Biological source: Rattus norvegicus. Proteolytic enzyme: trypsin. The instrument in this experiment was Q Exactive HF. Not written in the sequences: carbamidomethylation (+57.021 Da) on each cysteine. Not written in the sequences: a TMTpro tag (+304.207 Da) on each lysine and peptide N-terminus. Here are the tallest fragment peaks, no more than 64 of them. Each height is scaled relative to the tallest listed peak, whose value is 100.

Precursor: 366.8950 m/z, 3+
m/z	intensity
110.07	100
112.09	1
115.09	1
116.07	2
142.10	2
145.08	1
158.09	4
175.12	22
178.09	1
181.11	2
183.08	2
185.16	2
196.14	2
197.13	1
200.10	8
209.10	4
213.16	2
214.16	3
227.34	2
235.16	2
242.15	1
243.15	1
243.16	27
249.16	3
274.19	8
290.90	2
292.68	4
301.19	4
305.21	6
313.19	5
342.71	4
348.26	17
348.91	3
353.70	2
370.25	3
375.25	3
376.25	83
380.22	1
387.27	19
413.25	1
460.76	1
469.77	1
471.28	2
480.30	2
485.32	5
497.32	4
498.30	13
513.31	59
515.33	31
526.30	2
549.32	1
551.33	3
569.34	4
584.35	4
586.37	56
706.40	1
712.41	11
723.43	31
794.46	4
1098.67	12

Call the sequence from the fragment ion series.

Precursor m/z 366.8950 at 3+ works out to 1097.663 Da neutral mass.

Start at 19.018 (water plus a proton) and follow the y series from the C-terminus:
y1 175.12: +156.10 = R
y2 274.19: +99.07 = V
y3 387.27: +113.08 = L/I
y4 515.33: +128.06 = Q
y5 586.37: +71.04 = A
y6 723.43: +137.06 = H
Interval from the last y ion to the full peptide (MH+): 375.24 = A with the terminal +304.21

b ladder, read from the N-terminal end, beginning with a proton (1.007):
b1 376.25: +375.24 = A with the terminal +304.21
b2 513.31: +137.06 = H
b3 584.35: +71.04 = A
b4 712.41: +128.06 = Q
End of the b ladder to MH+ - H2O: 368.25 = a stretch of undetermined residues

Peptide match AHAQLVR; calc. mass 1097.663 Da. The steps do not tell L from I, so the letters chosen there are not shown by the ladders.

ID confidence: confident, 99%
Fragment ions:
- 110.07: Imm-H
- 112.09: Imm-R-NH3
- 158.09: y1-NH3
- 175.12: y1
- 181.11: int. HA-CO
- 185.16: int. LV-CO
- 200.10: int. AQ
- 209.10: int. HA
- 213.16: int. LV
- 214.16: int. QL-CO
- 242.15: int. QL
- 274.19: y2
- 292.68: b3 2+
- 305.21: whole tag
- 313.19: int. AQL
- 348.26: a1
- 353.70: y6-NH3 2+
- 370.25: y3-NH3
- 376.25: b1
- 387.27: y3
- 413.25: b5 2+
- 485.32: a2
- 497.32: y4-H2O
- 498.30: y4-NH3
- 513.31: b2
- 515.33: y4
- 569.34: y5-NH3
- 584.35: b3
- 586.37: y5
- 706.40: y6-NH3
- 712.41: b4
- 723.43: y6
- 1098.67: parent